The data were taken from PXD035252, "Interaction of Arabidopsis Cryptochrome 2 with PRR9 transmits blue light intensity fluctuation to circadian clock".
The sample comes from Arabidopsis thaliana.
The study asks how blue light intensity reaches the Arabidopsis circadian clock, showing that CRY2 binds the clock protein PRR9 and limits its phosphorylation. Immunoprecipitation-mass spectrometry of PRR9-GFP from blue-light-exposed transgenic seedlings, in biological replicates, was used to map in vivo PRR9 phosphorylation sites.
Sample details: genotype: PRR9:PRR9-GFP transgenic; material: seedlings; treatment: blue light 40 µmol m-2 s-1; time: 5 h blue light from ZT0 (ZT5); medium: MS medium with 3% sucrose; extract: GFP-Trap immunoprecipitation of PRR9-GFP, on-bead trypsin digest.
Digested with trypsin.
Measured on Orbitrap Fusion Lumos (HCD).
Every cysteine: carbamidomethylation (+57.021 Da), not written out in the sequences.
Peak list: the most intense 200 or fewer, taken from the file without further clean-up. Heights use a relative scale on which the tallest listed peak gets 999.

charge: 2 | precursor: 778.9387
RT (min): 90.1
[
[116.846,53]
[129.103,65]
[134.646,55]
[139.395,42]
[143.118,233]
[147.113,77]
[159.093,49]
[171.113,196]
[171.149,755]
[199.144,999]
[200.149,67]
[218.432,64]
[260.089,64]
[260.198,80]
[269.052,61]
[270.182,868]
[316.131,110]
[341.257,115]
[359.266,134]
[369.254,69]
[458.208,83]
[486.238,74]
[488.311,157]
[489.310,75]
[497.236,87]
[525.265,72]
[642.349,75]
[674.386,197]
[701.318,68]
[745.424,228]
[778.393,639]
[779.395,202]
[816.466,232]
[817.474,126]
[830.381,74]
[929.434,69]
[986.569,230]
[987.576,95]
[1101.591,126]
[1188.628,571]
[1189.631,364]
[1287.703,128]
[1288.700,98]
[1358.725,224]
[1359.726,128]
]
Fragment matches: 147.113: y1; 260.198: y2; 359.266: y3; 488.311: y4; 674.386: y5; 745.424: y6; 816.466: y7; 986.569: y9; 1101.591: y10; 1188.628: y11; 1287.703: y12; 1358.725: y13; 199.144: b2; 270.182: b3; 369.254: b4; 129.103: y1-H2O; 341.257: y3-H2O; 171.149: a2; 143.118: int. VA-CO; 171.113: int. VA; 260.089: int. SDG; 316.131: int. WE; 458.208: int. AAWE; 486.238: int. AWEV; 159.093: imm. W; 200.149: b2+i; 489.310: y4+i; 817.474: y7+i; 987.576: y9+i; 1189.631: y11+i; 1288.700: y12+i; 1359.726: y13+i
Suggested sequence: VVAVSDGLAAWEVLK (high)
Modifications: none
Elemental formula: C72H117N17O21
Precursor mass error: +1.2 ppm
Matched intensity: 82%
Cleavages seen: 12 of 14
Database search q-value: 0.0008
Neutral mass: 1555.863 Da
Order taken from the database: G7-L8